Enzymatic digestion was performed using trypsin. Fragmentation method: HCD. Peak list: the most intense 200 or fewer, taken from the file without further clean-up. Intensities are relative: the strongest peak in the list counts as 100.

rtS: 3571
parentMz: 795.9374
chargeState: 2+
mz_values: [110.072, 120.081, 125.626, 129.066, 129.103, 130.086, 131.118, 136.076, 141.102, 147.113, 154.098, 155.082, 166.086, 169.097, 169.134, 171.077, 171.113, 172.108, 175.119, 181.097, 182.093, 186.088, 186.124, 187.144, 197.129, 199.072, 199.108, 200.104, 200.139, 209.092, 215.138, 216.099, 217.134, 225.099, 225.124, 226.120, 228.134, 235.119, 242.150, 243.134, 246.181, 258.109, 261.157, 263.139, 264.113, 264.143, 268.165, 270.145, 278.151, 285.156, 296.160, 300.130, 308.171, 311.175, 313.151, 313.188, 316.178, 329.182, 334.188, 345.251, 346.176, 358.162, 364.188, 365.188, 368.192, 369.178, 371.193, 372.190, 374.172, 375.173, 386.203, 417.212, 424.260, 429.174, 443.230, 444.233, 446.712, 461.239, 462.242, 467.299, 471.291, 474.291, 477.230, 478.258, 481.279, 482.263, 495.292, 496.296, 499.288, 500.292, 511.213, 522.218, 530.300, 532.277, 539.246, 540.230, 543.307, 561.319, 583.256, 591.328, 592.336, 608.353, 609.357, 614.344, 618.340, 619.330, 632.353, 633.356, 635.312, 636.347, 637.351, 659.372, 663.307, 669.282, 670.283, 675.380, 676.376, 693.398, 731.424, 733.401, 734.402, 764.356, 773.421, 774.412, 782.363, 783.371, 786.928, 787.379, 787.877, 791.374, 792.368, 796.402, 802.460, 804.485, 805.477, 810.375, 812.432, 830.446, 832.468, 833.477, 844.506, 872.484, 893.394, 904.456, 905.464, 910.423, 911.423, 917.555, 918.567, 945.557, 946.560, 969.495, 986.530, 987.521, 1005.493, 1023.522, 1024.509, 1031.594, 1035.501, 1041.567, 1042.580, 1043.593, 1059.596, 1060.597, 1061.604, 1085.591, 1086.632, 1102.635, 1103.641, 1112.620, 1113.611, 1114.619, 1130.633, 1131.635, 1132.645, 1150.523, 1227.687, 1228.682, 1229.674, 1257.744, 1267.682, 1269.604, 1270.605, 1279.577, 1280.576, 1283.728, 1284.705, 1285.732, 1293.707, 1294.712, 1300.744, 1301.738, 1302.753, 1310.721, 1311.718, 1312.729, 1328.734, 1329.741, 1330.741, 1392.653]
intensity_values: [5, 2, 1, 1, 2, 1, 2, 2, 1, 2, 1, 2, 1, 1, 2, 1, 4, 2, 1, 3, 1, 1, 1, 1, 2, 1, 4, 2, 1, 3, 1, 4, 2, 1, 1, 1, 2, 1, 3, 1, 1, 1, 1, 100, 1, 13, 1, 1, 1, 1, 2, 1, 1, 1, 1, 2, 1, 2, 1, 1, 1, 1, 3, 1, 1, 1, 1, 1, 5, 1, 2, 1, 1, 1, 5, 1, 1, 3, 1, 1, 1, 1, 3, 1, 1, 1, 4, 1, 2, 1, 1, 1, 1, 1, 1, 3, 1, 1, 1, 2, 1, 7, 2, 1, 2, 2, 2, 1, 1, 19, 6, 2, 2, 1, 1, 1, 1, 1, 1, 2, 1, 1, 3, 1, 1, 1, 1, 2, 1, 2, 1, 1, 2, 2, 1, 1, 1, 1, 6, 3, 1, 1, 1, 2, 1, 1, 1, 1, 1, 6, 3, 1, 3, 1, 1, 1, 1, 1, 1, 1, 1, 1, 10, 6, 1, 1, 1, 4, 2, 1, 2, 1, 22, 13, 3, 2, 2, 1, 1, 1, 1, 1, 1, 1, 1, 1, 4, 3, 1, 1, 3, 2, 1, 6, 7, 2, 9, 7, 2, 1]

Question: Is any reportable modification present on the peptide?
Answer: No modification to report.

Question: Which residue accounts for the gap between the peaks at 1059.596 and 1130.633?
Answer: The spacing of 71.037 matches alanine (A), whose residue mass is 71.037.

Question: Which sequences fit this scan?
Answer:
  TNLGLHPVLNAPTPF (0.99)

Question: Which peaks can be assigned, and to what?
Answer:
m/z 110.072: imm H
m/z 120.081: imm F
m/z 141.102: internal AP-CO
m/z 166.086: y1
m/z 169.097: internal AP
m/z 169.134: internal PV-CO
m/z 171.113: internal LG
m/z 181.097: internal PT-H2O
m/z 186.088: internal NA
m/z 197.129: internal PV
m/z 199.072: b2-NH3
m/z 199.108: internal PT
m/z 200.139: internal NL-CO
m/z 216.099: b2
m/z 228.134: internal NL
m/z 235.119: internal HP
m/z 263.139: y2
m/z 264.143: y2 isotope
m/z 270.145: internal APT
m/z 278.151: internal PTP-H2O
m/z 285.156: internal NLG
m/z 296.160: internal PTP
m/z 308.171: internal GLH
m/z 311.175: b3-H2O
m/z 329.182: b3
m/z 334.188: internal HPV
m/z 346.176: y3-H2O
m/z 364.188: y3
m/z 365.188: y3 isotope
m/z 368.192: b4-H2O
m/z 369.178: b4-NH3
m/z 386.203: b4
m/z 443.230: y4-H2O
m/z 444.233: y4-H2O isotope
m/z 461.239: y4
m/z 462.242: y4 isotope
m/z 471.291: a5
m/z 481.279: b5-H2O
m/z 482.263: b5-NH3
m/z 495.292: internal PVLNA
m/z 496.296: internal PVLNA isotope
m/z 499.288: b5
m/z 500.292: b5 isotope
m/z 530.300: b10(2+)
m/z 532.277: y5
m/z 608.353: a6
m/z 609.357: a6 isotope
m/z 614.344: b12(2+)
m/z 618.340: b6-H2O
m/z 636.347: b6
m/z 637.351: b6 isotope
m/z 733.401: b7
m/z 734.402: b7 isotope
m/z 786.928: precursor-H2O(2+)
m/z 832.468: b8
m/z 833.477: b8 isotope
m/z 917.555: a9
m/z 945.557: b9
m/z 946.560: b9 isotope
m/z 1031.594: a10
m/z 1059.596: b10
m/z 1060.597: b10 isotope
m/z 1061.604: b10 2nd isotope
m/z 1102.635: a11
m/z 1103.641: a11 isotope
m/z 1112.620: b11-H2O
m/z 1113.611: b11-NH3
m/z 1114.619: b11-NH3 isotope
m/z 1130.633: b11
m/z 1131.635: b11 isotope
m/z 1132.645: b11 2nd isotope
m/z 1227.687: b12
m/z 1228.682: b12 isotope
m/z 1300.744: a13
m/z 1301.738: a13 isotope
m/z 1310.721: b13-H2O
m/z 1311.718: b13-NH3
m/z 1312.729: b13-NH3 isotope
m/z 1328.734: b13
m/z 1329.741: b13 isotope
m/z 1330.741: b13 2nd isotope

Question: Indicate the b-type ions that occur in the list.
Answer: b2, b3, b4, b5, b6, b7, b8, b9, b10, b11, b12 and b13.

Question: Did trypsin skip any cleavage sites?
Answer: None present.

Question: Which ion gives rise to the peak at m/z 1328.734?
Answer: m/z 1328.734 is labelled b13, which refers to the first 13 residues (TNLGLHPVLNAPT), charge 1+.

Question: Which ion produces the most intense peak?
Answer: The signal at m/z 263.139 is annotated y2: the last 2 residues (PF), charge 1+.